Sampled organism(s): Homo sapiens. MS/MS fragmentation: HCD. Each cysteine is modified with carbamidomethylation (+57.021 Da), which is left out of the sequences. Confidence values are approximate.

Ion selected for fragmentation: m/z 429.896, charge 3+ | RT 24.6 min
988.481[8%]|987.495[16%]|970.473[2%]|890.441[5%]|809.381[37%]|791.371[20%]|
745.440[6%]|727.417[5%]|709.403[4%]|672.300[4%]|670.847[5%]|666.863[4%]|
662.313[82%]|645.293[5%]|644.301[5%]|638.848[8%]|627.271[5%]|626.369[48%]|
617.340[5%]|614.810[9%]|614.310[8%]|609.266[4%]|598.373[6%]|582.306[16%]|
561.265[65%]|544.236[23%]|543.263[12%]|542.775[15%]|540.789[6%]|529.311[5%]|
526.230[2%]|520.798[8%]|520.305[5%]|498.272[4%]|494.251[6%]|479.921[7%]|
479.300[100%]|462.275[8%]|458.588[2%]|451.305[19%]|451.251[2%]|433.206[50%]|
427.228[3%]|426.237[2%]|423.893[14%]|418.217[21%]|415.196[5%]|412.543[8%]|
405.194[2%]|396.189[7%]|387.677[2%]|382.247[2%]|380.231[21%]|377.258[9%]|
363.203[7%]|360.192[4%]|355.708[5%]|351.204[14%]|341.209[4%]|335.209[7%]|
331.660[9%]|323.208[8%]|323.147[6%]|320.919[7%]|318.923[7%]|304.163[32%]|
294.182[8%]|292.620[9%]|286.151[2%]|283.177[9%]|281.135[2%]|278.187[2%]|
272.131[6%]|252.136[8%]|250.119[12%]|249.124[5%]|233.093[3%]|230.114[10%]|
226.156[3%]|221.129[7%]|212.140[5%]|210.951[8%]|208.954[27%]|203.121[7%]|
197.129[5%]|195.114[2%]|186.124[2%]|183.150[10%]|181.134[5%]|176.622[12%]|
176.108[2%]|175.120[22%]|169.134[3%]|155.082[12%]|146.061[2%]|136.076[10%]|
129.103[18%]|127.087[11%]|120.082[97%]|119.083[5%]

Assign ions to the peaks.
y1 +R 175.12; y2 +E 304.16; y3 +E 433.21; y4 +Q 561.27; y4 2+ 281.14; y5 +T 662.31; y5 2+ 331.66; y6 +F 809.38; y6 2+ 405.19; b2 +KG 186.12; b3 +P 283.18; b4 +P 380.23; b5 +V 479.30; b6 +F 626.37; b7 +T 727.42; y2-H2O 286.15; y3-H2O 415.20; y4-NH3 544.24; y4-H2O 2+ 272.13; y5-H2O 644.30; y5-NH3 645.29; y5-NH3 2+ 323.15; y6-H2O 791.37; y6-H2O 2+ 396.19; y7-H2O 890.44; y8-H2O 987.50; y8-NH3 988.48; y8-H2O 2+ 494.25; y9-H2O 2+ 542.78; b4-NH3 363.20; b5-NH3 462.28; b7-H2O 709.40; a5 451.31; a6 598.37; precursor-H2O 3+ 423.89; int(GP-CO) 127.09; int(GP) 155.08; int(PV-CO) 169.13; int(PP) 195.11; int(PV) 197.13; int(FT-CO) 221.13; int(TQ) 230.11; int(FT) 249.12; int(GPP) 252.14; int(PPV) 294.18; int(GPPV) 351.20; imm F 120.08

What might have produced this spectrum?
1. KGPPVFTQEER: 99%

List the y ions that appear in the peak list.
y1, y2, y3, y4, y5 and y6.

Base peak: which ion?
Identity of m/z 479.300: b5 - the first 5 residues (KGPPV), charge 1+.